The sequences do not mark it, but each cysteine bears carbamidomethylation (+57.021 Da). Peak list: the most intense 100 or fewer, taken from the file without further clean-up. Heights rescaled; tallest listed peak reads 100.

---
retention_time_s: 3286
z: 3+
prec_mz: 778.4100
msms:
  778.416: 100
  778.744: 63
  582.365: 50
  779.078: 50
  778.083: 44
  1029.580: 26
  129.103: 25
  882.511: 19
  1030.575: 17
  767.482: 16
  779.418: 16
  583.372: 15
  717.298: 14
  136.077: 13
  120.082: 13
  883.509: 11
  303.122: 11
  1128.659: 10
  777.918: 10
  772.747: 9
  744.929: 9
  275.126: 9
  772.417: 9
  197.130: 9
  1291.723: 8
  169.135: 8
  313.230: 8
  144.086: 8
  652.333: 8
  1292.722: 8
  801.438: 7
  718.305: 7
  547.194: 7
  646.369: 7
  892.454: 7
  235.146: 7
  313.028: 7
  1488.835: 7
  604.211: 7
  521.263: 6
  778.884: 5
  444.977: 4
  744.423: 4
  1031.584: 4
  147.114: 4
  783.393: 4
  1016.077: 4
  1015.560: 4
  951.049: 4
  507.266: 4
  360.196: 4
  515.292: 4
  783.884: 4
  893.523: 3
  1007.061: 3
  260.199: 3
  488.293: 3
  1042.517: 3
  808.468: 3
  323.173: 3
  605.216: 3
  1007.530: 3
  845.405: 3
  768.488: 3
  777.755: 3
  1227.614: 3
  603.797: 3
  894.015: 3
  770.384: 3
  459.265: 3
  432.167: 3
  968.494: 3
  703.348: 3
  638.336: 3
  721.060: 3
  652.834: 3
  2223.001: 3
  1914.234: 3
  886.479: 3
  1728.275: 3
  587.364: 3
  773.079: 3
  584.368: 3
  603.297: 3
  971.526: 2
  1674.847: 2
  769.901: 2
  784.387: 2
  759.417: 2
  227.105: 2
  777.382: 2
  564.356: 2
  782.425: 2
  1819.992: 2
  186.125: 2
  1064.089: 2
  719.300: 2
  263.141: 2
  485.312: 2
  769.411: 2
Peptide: [Acetyl]-MMENGIKPVYVFDGKPPQLK
Estimated confidence: 99%
Calculated mass: 2332.1959 Da | Precursor error: +5.2 ppm | Matched intensity: 63% | Backbone bonds with an ion: 12 of 19 | Species: Homo sapiens
Peak assignments: F immonium at 120.082, y(1)-H2O at 129.103, Y immonium at 136.077, y(1) at 147.114, internal-PV-CO at 169.135, internal-GK at 186.125, internal-PV at 197.130, internal-VY-CO at 235.146, y(2) at 260.199, internal-VY at 263.141, internal-PPQ at 323.173, internal-PVY at 360.196, internal-PVYV at 459.265, y(4) at 485.312, internal-KPVY at 488.293, y(9)²⁺ at 515.292, y(5) at 582.365, y(5)+i at 583.372, b(10)²⁺ at 603.297, b(10)²⁺+i at 603.797, y(13)²⁺ at 744.423, y(7) at 767.482, y(7)+i at 768.488, precursor³⁺ at 778.416, precursor³⁺+i at 778.744, precursor³⁺+2i at 779.078, precursor³⁺+3i at 779.418, b(13)²⁺ at 783.884, b(13)²⁺+i at 784.387, y(14)²⁺ at 808.468, y(8) at 882.511, y(8)+i at 883.509, y(16)²⁺ at 893.523, y(9) at 1029.580, y(9)+i at 1030.575, y(9)+2i at 1031.584, b(9) at 1042.517, y(10) at 1128.659, y(11) at 1291.723, y(11)+i at 1292.722

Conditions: Species: Homo sapiens. Digested with trypsin. Precursors were fragmented using HCD.